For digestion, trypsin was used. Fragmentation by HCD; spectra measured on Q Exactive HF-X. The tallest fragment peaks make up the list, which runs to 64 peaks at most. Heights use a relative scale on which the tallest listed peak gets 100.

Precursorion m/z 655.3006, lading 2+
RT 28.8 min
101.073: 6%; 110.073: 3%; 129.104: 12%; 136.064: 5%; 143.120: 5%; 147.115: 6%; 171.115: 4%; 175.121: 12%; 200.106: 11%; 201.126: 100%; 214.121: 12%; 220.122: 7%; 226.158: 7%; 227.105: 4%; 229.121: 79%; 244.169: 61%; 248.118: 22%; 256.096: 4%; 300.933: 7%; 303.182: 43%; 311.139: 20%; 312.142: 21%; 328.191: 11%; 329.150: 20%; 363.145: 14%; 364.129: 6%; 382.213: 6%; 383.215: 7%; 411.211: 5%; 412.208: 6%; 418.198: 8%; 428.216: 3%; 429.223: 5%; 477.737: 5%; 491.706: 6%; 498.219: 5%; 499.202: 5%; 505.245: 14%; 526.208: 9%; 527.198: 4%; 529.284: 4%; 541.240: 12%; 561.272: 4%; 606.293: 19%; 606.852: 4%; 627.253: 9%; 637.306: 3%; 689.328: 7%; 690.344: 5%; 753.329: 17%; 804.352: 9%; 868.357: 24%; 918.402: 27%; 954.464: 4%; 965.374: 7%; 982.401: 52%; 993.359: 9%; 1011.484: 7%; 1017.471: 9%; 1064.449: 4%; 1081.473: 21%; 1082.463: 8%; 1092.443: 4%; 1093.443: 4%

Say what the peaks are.
101.073 [Imm-Q], 175.121 [y1+], 201.126 [a2+], 214.121 [internal VN], 229.121 [b2+], 303.182 [y2+], 328.191 [b3+], 329.150 [internal VND], 491.706 [y8++], 505.245 [y4+], 541.240 [y9++], 606.293 [y5+], 689.328 [y6-CH4SO+], 753.329 [y6+], 868.357 [y7+], 918.402 [y8-CH4SO+], 965.374 [y8-NH3+], 982.401 [y8+], 1017.471 [y9-CH4SO+], 1064.449 [y9-NH3+], 1081.473 [y9+]

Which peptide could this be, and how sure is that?
DIVNDM[Oxidation]TSDQR
Estimated probability: 0.90
Lower-ranked matches: n/a

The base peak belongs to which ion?
The peak at m/z 201.126 is a2+: the first 2 residues (DI), charge 1+, minus CO.

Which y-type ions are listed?
y1, y2, y4, y5, y6, y7, y8 and y9.